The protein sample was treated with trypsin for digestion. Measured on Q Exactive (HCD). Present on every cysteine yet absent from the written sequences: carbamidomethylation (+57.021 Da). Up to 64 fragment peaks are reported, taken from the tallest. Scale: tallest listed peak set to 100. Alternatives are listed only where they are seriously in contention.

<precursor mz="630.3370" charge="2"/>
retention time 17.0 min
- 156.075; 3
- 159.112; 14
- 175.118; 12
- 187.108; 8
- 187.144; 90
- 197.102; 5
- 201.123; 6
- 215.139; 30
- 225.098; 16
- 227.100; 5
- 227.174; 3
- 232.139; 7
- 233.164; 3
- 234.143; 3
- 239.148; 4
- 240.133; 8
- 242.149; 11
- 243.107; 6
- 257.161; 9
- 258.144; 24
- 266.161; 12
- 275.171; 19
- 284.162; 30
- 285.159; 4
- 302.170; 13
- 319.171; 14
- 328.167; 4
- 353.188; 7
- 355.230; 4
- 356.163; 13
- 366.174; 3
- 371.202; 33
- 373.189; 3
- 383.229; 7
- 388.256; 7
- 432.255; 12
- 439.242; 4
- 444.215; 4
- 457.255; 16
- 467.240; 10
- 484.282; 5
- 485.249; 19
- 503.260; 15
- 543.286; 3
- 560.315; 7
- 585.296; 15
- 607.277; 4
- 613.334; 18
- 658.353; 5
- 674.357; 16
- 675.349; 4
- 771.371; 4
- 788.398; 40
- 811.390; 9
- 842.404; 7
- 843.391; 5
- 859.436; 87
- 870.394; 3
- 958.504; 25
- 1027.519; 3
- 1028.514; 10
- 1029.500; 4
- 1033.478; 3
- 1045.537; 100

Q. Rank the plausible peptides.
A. TLSVANNQLSGR, probability 0.99

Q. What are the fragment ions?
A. y(1) (175.118) | y(2) (232.139) | y(3) (319.171) | y(4) (432.255) | y(5) (560.315) | y(6) (674.357) | y(7) (788.398) | y(8) (859.436) | y(9) (958.504) | y(10) (1045.537) | b(2) (215.139) | b(3) (302.170) | y(5)-NH3 (543.286) | y(7)-NH3 (771.371) | y(8)-NH3 (842.404) | y(10)-H2O (1027.519) | y(10)-NH3 (1028.514) | b(3)-H2O (284.162) | b(4)-H2O (383.229) | b(8)-NH3 (811.390) | a(2) (187.144) | internal-SV-CO (159.112) | internal-SV (187.108) | internal-LS (201.123) | internal-SVA-H2O (240.133) | internal-QL (242.149) | internal-NQ (243.107) | internal-SVA (258.144)

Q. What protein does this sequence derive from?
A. Probable inactive receptor kinase At1g27190 (LOC104211792, A0A1U7VBL7, Nicotiana sylvestris), residues 173 to 184 (other genes whose proteins hold it: 1).

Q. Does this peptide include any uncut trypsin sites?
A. No missed sites.